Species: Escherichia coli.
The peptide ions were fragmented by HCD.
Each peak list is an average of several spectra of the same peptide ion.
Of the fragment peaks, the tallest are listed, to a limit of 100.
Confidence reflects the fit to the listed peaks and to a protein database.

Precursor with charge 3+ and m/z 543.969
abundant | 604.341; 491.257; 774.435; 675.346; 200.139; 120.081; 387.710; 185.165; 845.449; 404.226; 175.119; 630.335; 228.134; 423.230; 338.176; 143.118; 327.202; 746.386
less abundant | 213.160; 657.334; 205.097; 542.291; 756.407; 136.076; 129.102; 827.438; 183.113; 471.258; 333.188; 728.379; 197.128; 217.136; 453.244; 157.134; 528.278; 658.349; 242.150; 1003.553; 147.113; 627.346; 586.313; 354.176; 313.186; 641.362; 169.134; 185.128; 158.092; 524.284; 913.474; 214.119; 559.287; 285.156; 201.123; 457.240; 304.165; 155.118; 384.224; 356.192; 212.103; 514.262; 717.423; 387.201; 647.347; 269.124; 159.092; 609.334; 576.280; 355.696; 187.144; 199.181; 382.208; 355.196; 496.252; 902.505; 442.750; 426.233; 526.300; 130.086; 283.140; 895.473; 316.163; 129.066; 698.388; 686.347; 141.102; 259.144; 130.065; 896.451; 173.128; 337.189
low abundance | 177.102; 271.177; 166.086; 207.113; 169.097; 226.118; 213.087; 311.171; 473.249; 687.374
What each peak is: 158.092 [y1-NH3]; 175.119 [y1]; 200.139 [a2]; 228.134 [b2]; 285.156 [b3]; 316.163 [y3-NH3]; 333.188 [y3]; 387.201 [y4-NH3]; 404.226 [y4]; 442.750 [y9-H2O++]; 473.249 [y5-H2O]; 491.257 [y5]; 496.252 [b5-H2O]; 514.262 [b5]; 604.341 [y6]; 627.346 [b6]; 717.423 [y7]; 896.451 [b9-NH3]; 902.505 [y9]; 913.474 [b9]; 1003.553 [y10]
Assignment: NLGQTITQGIISATGR
Estimated confidence: firm, 99%
PTMs: none; Matched intensity: 31%; Protein: Serine endoprotease DegS (degS, P0AEE3); Location: 163-178; Organism: Escherichia coli; Residues the ladder does not order: N1-L2, Q4-T5, Q8-G9, T14-G15